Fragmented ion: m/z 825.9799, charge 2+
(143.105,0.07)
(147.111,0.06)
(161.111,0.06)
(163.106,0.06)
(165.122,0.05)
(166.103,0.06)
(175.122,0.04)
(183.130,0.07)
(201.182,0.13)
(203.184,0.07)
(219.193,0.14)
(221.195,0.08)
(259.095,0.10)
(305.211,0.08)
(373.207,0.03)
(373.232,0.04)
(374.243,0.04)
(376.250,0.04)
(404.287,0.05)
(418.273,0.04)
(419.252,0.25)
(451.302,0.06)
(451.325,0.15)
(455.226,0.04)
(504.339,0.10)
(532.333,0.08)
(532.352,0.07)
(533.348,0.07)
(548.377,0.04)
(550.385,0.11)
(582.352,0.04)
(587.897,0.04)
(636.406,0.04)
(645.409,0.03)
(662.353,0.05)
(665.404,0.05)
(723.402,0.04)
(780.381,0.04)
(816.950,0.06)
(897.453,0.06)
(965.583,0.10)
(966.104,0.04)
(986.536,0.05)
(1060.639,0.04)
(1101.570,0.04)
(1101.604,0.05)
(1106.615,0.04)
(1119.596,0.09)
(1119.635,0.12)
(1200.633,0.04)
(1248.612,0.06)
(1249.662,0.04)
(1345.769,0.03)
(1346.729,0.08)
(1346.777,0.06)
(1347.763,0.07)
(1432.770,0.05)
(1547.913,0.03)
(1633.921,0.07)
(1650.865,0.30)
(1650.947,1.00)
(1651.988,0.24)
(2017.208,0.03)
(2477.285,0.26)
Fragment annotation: 451.33 is y1+ +K(+304.21), 550.39 is y2+ +V, 665.40 is y3+ +D, 1119.64 is y7+, 419.25 is b1+ +(+304.21)-N, 532.33 is b2+ +L, 986.54 is b6+, 1101.57 is b7+ +D, 1200.63 is b8+ +V, 533.35 is y2-NH3+, 1101.60 is y7-H2O+, 504.34 is a2+, 1650.95 is parent+, 305.21 is intact tag
Likeliest peptide: (+304.21)-NLPELDDVK(+304.21)
Assignment confidence: confident, 99%
Modifications: an iTRAQ 8-plex tag on the N-terminus and an iTRAQ 8-plex tag on K9 | Elemental formula: C59[13C]14H123N17[15N]2O23 | Calculated mass: 1649.9450 Da | Matched intensity: 39% | Bonds covered: 5 of 8 | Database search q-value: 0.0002 | Residues the ladder does not order: P3-D6

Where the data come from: Biological source: Arachis hypogaea. Recorded for this sample: run type: fraction series; material: shell; extract: high-pH reversed-phase peptide fraction; itraq channels: mixed treatment conditions. The proteins underwent trypsin digestion. Note that the instrument was TripleTOF 5600.